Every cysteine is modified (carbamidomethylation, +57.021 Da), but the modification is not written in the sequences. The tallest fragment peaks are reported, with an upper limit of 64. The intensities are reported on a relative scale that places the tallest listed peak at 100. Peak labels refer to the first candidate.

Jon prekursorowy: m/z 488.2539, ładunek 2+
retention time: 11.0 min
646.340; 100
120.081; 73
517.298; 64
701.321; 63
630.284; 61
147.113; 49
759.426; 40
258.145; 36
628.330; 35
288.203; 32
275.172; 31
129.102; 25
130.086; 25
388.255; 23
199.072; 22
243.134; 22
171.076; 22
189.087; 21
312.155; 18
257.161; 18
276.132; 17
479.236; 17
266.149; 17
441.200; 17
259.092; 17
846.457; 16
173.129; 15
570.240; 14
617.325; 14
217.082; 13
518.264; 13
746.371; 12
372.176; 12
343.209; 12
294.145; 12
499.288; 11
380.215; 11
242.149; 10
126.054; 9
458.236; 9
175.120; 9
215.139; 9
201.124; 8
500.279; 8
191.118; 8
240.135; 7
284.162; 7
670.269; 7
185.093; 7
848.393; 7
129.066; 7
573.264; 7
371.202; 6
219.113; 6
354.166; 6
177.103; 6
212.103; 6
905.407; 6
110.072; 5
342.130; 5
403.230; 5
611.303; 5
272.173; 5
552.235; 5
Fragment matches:
m/z 147.113: y1 +K
m/z 275.172: y2 +Q
m/z 388.255: y3 +I
m/z 517.298: y4 +E
m/z 646.340: y5 +E
m/z 759.426: y6 +L
m/z 380.215: y6++
m/z 846.457: y7 +S
m/z 217.082: b2 +ES
m/z 129.102: y1-H2O
m/z 130.086: y1-NH3
m/z 257.161: y2-H2O
m/z 258.145: y2-NH3
m/z 499.288: y4-H2O
m/z 628.330: y5-H2O
m/z 199.072: b2-H2O
m/z 312.155: b3-H2O
m/z 441.200: b4-H2O
m/z 570.240: b5-H2O
m/z 189.087: a2
m/z 173.129: int. SL-CO
m/z 201.124: int. SL
m/z 215.139: int. LE-CO
m/z 242.149: int. IQ
m/z 243.134: int. LE
m/z 259.092: int. EE
m/z 354.166: int. LEE-H2O
m/z 372.176: int. LEE
Peptide: ESLEEIQK
ID confidence: 0.99
Competing matches: none in contention
Elemental formula: C41H70N10O17 | Calculated monoisotopic mass: 974.4920 Da | Mass error: +1.2 ppm | Share of listed intensity explained: 57% | Bond coverage: 7 of 7 | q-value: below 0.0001 | Observed mass: 974.493 Da

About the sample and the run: Species: Scophthalmus maximus. Experimental condition: material: liver lipid droplets; time: 48 hours post-injection; treatment: PBS injection (control). Peptides were generated by digestion with trypsin. MS/MS on Q Exactive HF, fragmentation by HCD.